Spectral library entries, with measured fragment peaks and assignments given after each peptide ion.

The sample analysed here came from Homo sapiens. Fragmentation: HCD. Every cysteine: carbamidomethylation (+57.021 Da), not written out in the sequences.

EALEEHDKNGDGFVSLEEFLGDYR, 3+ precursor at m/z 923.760
110.072  5 <imm. H>; 110.685  3; 114.472  3; 120.081  24 <imm. F>; 129.102  13; 136.075  14 <imm. Y>;
147.112  10; 151.729  5; 155.081  4; 169.096  6; 173.092  8 <a2>; 173.128  8 <internal SL-CO>;
175.118  12 <y1>; 181.097  4; 185.164  7; 201.086  15 <b2>; 201.123  9 <internal SL>; 213.160  4;
215.137  5 <internal LE-CO>; 237.122  10; 243.133  7 <internal LE>; 249.159  5; 265.117  7; 284.009  8;
310.176  6; 315.038  27; 338.182  100 <y2>; 350.008  6; 471.986  9; 496.010  6;
496.986  31; 509.986  24; 510.228  39 <y4>; 539.006  8; 590.896  8; 623.311  27 <y5>;
633.416  6; 651.349  57; 657.310  15; 678.938  7; 690.296  6; 698.805  21;
704.798  12; 706.326  8; 707.811  25; 713.308  9; 719.953  11; 721.805  14 <b13 2+>;
723.780  12; 724.272  11; 748.841  8; 757.334  10; 762.333  12 <b14-H2O 2+>; 763.383  8;
770.379  50 <y6>; 771.846  12; 772.358  9; 779.825  9; 781.380  8; 805.395  8;
806.347  9; 808.288  8; 851.854  8; 853.404  12; 899.427  47 <y7>; 917.745  11 <precursor-H2O 3+>;
994.501  9; 1000.443  9 <b18 2+>; 1028.466  84 <y8>; 1065.559  9; 1141.540  31 <y9>; 1206.428  11;
1228.581  84 <y10>; 1238.514  10 <b11>; 1327.650  14 <y11>; 1376.545  10; 1447.544  9; 1799.223  10;
2037.127  10
Confidence in the match: very strong

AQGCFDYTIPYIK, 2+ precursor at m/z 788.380
110.071  7; 120.081  64 <imm. F>; 129.102  18 <y1-H2O>; 130.086  8 <y1-NH3>; 133.043  5 <imm. C(cam)>; 136.076  10 <imm. Y>;
147.113  26 <y1>; 149.239  2; 155.082  8; 157.061  2; 157.108  2; 157.133  2;
158.092  2 <internal QG-CO>; 161.316  2; 166.050  14; 167.130  2; 169.134  3; 172.108  3 <a2>;
175.119  22; 177.102  2; 179.279  2; 183.077  26 <b2-NH3>; 183.149  4; 186.087  4 <internal QG>;
196.660  2; 199.108  9; 200.103  40 <b2>; 201.033  5; 205.097  7; 217.134  4;
218.060  9 <internal GC>; 227.103  9; 233.128  12 <internal PY-CO>; 240.097  2 <b3-NH3>; 240.134  3; 257.125  12 <b3>;
260.197  25 <y2>; 261.124  37 <internal PY>; 269.461  2; 271.176  3; 274.119  3; 274.151  5;
279.098  3 <internal DY>; 301.098  3; 308.106  4 <internal CF>; 328.107  2; 329.092  14; 346.117  3 <internal QGC>;
347.192  4; 350.149  2; 354.124  4; 360.193  2; 362.135  4 <internal DYT-H2O>; 374.208  23 <internal IPY>;
380.145  4 <internal DYT>; 384.260  4; 423.133  6 <internal CFD>; 423.260  6 <y3>; 429.181  4; 431.598  2;
435.047  2; 448.165  2; 460.194  2; 470.222  3; 475.219  2; 480.156  5 <internal GCFD>;
509.203  2; 510.257  3; 511.882  2; 520.313  100 <y4>; 527.214  5 <internal FDYT>; 548.356  3;
563.194  4; 587.902  2; 622.287  3; 633.398  6 <y5>; 643.217  3; 726.254  3;
734.447  6 <y6>; 743.468  2; 744.265  2; 770.351  2; 770.413  2; 801.276  2;
897.505  10 <y7>; 927.250  2; 974.253  2; 995.499  4; 996.504  4; 1012.538  8 <y8>;
1045.923  3; 1064.451  3; 1078.397  2; 1124.547  4; 1159.603  5 <y9>; 1211.646  2;
1222.599  6; 1236.743  2; 1242.901  4; 1376.649  7 <y11>
Confidence in the match: very strong

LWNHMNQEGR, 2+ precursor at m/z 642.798
110.072  21 <imm. H>; 129.580  3; 132.081  6; 141.103  41; 159.092  6 <imm. W>; 163.760  3;
175.120  9 <y1>; 187.086  7; 204.297  3; 218.056  3; 224.115  5 <internal NH-CO>; 232.140  28 <y2>;
235.082  7; 252.110  9 <internal NH>; 272.177  41 <a2>; 274.015  6; 283.103  4; 284.010  25;
284.103  6; 297.030  9; 300.140  3; 300.171  30 <b2>; 300.708  4; 301.127  4 <internal WN>;
303.594  4; 314.443  4; 315.041  50; 340.125  7; 361.186  5 <y3>; 383.148  4 <internal NHM>;
397.147  7; 412.515  4; 414.213  8 <b3>; 436.197  70 <y7 2+>; 454.167  5; 467.186  9;
471.988  17; 476.194  43; 484.704  30 <y8-NH3 2+>; 489.243  8 <y4>; 493.219  64 <y8 2+>; 496.990  19;
507.970  16; 520.996  6; 523.279  9; 539.012  6; 569.234  8 <internal WNHM>; 571.321  64;
577.748  48 <y9-NH3 2+>; 580.212  6; 586.257  42 <y9 2+>; 603.286  59 <y5>; 625.780  6; 626.291  8;
633.815  58; 634.299  71; 634.792  36; 635.284  8; 734.328  100 <y6>; 735.320  27;
814.440  7; 871.381  55 <y7>; 928.480  7; 968.400  19 <y8-NH3>; 985.423  91 <y8>
Confidence in the match: very strong

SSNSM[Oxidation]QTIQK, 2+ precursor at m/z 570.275
101.072  14 <imm. Q>; 102.055  53; 110.071  9; 115.050  6; 127.087  7; 129.066  43;
129.102  98 <y1-H2O>; 130.050  6; 130.086  42 <y1-NH3>; 131.082  6; 133.061  6; 134.045  23;
136.066  4; 136.076  100; 137.107  4; 137.116  29; 139.051  4; 139.086  4;
141.066  5; 147.076  55 <a2>; 147.102  4; 147.113  63 <y1>; 149.023  9; 155.082  10;
155.127  6; 157.061  17 <b2-H2O>; 159.077  14; 163.133  6; 171.076  5; 174.087  14;
175.071  40 <b2>; 175.119  23; 181.061  4; 183.150  17; 185.056  5; 187.091  5;
187.107  4; 188.055  12; 199.071  6; 201.125  5; 202.083  18; 203.066  4;
210.025  5; 211.144  18; 212.103  10; 213.087  10; 215.139  5; 217.083  6;
223.108  12; 225.100  25; 226.082  5; 227.066  10; 230.113  6; 231.061  12;
231.097  10; 239.150  5; 240.134  27; 241.082  10; 242.150  10; 244.131  4;
245.077  17; 249.072  28; 251.102  15; 257.161  36 <y2-H2O>; 258.144  74 <y2-NH3>; 258.168  5;
271.102  10 <b3-H2O>; 275.172  33 <y2>; 276.103  6; 279.097  36; 289.113  5 <b3>; 304.129  11;
344.183  16; 345.184  35; 358.136  4 <b4-H2O>; 388.255  23 <y3>; 433.721  4; 446.171  10;
474.237  5 <y8-H2O 2+>; 474.729  5 <y8-NH3 2+>; 487.164  4; 489.303  27 <y4>; 495.255  5; 559.254  5;
599.347  9 <y5-H2O>; 600.340  18 <y5-NH3>; 617.362  27 <y5>; 639.240  5; 656.250  4; 700.394  12 <y6-CH4SO>;
764.394  23 <y6>; 769.405  4; 771.273  5; 772.281  11; 787.424  33; 851.428  32 <y7>;
861.411  10; 884.438  5; 901.466  13; 965.475  16 <y8>
Confidence in the match: very strong